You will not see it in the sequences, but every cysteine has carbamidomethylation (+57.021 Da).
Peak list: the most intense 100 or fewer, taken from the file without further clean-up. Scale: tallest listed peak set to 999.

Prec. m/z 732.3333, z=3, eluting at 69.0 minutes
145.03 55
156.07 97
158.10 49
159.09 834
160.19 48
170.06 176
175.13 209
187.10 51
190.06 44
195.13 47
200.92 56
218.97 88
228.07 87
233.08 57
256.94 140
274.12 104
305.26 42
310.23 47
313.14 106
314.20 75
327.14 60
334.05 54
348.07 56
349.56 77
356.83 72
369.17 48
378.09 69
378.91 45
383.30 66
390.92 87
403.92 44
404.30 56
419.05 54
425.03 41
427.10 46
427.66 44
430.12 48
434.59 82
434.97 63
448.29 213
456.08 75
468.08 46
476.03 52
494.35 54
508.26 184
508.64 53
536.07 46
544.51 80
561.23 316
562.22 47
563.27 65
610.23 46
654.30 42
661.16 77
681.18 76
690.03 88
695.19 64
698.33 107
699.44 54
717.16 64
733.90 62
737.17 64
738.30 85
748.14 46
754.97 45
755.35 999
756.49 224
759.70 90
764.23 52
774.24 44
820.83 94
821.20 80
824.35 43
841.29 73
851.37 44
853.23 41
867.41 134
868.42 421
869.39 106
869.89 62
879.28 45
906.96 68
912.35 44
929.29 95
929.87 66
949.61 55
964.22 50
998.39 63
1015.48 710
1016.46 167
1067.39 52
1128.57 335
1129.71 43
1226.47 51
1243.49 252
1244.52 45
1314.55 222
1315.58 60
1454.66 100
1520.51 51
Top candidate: WSGCGEGM[+15.9949]ADIFIGHLCIR
Probability correct: 99%
Mods: oxidation on M8; Calculated monoisotopic mass: 2193.9758 Da; Share of listed intensity explained: 58%; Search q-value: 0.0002; Residues whose order the peaks leave open: W1-S2, G3-G5, G7-M8, C17-I18
Assigned peaks: 175.13 (y1) | 448.29 (y3) | 561.23 (y4) | 698.33 (y5) | 755.35 (y6) | 868.42 (y7) | 434.59 (y7++) | 1015.48 (y8) | 508.26 (y8++) | 1128.57 (y9) | 1243.49 (y10) | 1314.55 (y11) | 759.70 (y13++) | 824.35 (y14++) | 274.12 (b2) | 1067.39 (b10) | 430.12 (y3-H2O) | 738.30 (y6-NH3) | 851.37 (y7-NH3) | 313.14 (b3-H2O) | 159.09 (imm(W)) | 562.22 (y4 iso1) | 699.44 (y5 iso1) | 756.49 (y6 iso1) | 869.39 (y7 iso1) | 1016.46 (y8 iso1) | 1129.71 (y9 iso1) | 1244.52 (y10 iso1) | 1315.58 (y11 iso1)

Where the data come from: Protein digestion was performed with trypsin. Fragmented using HCD. Fragment m/z values are accurate only to about 0.5.